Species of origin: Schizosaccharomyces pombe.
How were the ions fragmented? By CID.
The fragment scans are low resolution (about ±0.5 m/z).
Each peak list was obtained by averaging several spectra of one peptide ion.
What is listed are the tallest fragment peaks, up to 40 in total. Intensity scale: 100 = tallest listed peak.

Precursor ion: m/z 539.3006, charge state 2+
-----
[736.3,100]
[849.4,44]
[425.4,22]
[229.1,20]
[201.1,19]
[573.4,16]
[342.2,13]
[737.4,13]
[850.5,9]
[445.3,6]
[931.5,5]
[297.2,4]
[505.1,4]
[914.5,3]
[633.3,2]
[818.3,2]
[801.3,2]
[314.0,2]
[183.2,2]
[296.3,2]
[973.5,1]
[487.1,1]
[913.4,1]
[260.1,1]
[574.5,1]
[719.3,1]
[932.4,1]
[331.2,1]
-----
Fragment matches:
m/z 736.3: y6
m/z 849.4: y7
m/z 425.4: y7^2
m/z 229.1: b2
m/z 201.1: a2
m/z 573.4: y5
m/z 342.2: b3
m/z 737.4: y6+i
m/z 850.5: y7+i
m/z 445.3: y4
m/z 931.5: b8
m/z 505.1: b4
m/z 914.5: b8-17
m/z 633.3: b5
m/z 818.3: b7
m/z 574.5: y5+i
m/z 932.4: b8+i
m/z 331.2: y3
Top hit: DLIYQNALK
P(correct): 0.99
Mods: none; Formula: C49H80N12O15; Calculated monoisotopic mass: 1076.5866 Da; Share of listed intensity explained: 94%; Bond coverage: 7 of 8; Organism: Schizosaccharomyces pombe